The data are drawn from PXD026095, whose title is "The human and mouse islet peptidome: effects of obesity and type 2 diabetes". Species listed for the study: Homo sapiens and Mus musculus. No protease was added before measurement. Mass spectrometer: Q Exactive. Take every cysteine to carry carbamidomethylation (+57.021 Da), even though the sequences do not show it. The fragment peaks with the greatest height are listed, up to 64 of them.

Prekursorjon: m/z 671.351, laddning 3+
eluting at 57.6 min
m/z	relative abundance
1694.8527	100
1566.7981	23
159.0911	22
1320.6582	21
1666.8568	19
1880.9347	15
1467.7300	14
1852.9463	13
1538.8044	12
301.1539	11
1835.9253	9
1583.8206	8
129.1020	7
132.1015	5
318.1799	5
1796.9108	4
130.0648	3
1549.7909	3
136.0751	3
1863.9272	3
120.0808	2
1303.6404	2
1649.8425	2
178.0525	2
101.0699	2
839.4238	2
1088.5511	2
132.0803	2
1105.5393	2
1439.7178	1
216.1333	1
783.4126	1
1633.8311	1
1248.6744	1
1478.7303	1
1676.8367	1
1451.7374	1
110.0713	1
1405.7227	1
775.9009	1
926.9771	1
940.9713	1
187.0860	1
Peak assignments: 1694.8527 -> b14; 1566.7981 -> b13; 159.0911 -> W immonium; 1320.6582 -> b11; 1666.8568 -> a14; 1880.9347 -> b15; 1467.7300 -> b12; 1852.9463 -> a15; 1538.8044 -> a13; 132.1015 -> y1; 318.1799 -> y2; 1796.9108 -> y14; 136.0751 -> Y immonium; 120.0808 -> F immonium; 1303.6404 -> b11-NH3; 101.0699 -> Q immonium; 839.4238 -> b14-NH3²⁺; 216.1333 -> b2; 1633.8311 -> y13; 1676.8367 -> b14-H2O; 1405.7227 -> y11; 940.9713 -> b15²⁺
Top candidate: SKYLDSRRAQDFVQWL
Conf.: 99%
Share of listed intensity explained: 81%
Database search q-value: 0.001
Order not fixed by the main ion series: S1-K2, L4-D5, S6-D11